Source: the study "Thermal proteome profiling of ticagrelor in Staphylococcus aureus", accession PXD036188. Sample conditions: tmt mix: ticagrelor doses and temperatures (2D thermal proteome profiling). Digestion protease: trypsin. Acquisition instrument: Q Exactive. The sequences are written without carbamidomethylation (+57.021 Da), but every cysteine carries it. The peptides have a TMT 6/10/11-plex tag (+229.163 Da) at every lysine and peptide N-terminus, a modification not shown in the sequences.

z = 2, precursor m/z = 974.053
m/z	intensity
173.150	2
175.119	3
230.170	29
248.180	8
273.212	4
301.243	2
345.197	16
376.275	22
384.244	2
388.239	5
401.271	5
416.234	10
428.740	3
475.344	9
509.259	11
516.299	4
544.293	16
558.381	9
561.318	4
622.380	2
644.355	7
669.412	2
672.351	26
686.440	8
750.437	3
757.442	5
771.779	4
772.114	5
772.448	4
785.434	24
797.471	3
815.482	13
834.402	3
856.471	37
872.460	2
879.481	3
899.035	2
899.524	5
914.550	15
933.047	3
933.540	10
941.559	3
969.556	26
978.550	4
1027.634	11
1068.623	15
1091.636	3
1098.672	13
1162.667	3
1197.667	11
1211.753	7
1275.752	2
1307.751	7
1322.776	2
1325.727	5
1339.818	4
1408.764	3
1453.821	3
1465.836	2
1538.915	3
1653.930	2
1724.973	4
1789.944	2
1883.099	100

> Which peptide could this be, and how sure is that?
DAQQLAIVEQM[Oxidation]VK, probability 99%

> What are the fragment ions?
m/z 376.275: y1
m/z 475.344: y2
m/z 622.380: y3
m/z 750.437: y4
m/z 879.481: y5
m/z 978.550: y6
m/z 1091.636: y7
m/z 1162.667: y8
m/z 1275.752: y9
m/z 345.197: b1
m/z 416.234: b2
m/z 544.293: b3
m/z 672.351: b4
m/z 785.434: b5
m/z 856.471: b6
m/z 969.556: b7
m/z 1068.623: b8
m/z 1197.667: b9
m/z 1325.727: b10
m/z 558.381: y3-CH4SO
m/z 686.440: y4-CH4SO
m/z 815.482: y5-CH4SO
m/z 914.550: y6-CH4SO
m/z 1027.634: y7-CH4SO
m/z 1098.672: y8-CH4SO
m/z 1211.753: y9-CH4SO
m/z 1339.818: y10-CH4SO
m/z 1538.915: y12-CH4SO
m/z 1408.764: b11-CH4SO
m/z 388.239: a2
m/z 516.299: a3
m/z 644.355: a4
m/z 757.442: a5
m/z 941.559: a7
m/z 230.170: cleaved tag